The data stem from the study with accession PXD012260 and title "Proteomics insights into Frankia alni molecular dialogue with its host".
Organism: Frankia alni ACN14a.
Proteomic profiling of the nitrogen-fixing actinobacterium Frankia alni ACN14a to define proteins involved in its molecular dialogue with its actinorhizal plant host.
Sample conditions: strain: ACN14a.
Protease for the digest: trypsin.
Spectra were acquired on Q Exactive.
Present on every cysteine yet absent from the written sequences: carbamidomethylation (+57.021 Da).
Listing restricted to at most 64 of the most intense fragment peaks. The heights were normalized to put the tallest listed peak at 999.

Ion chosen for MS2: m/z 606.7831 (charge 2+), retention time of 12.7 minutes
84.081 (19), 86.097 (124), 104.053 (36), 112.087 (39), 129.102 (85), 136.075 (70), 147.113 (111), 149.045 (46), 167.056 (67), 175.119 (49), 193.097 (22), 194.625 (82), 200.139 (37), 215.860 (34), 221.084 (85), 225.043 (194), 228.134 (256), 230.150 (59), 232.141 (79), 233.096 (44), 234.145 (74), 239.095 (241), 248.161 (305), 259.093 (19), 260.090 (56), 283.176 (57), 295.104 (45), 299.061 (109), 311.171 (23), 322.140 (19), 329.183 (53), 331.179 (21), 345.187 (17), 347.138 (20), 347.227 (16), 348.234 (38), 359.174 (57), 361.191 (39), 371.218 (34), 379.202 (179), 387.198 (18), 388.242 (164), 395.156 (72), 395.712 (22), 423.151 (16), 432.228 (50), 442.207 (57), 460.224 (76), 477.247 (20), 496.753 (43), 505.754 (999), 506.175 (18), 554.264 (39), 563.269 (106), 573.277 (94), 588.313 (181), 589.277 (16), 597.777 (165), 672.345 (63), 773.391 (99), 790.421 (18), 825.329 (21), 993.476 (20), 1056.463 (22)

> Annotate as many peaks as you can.
y9++ (505.754), parent-H2O++ (597.777), y3 (388.242), y10++ (563.269), y7-NH3 (773.391), y5-NH3 (573.277), y2 (232.141), a4 (395.156), imm(Y) (136.075), y6-NH3 (672.345), b3 (260.090), y1 (175.119), y9-H2O++ (496.753), y10-H2O++ (554.264), imm(R-NH3) (112.087), y3-NH3 (371.218), y7++ (395.712), b8 (825.329), y9-NH3 (993.476), y8++ (477.247), internal GYT (322.140), y7-NH3++ (387.198), y7 (790.421), y6++ (345.187), b4 (423.151)

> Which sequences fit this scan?
SN(deam)GYTVSDRGR (confidence 99%)

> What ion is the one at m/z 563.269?
That's y10++ at m/z 563.269, in other words the last 10 residues (NGYTVSDRGR), charge 2+.

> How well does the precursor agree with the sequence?
Calc. m/z 606.7838, error -1.2 ppm.

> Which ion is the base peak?
You are looking at y9++ at m/z 505.754, which corresponds to the last 9 residues (GYTVSDRGR), charge 2+.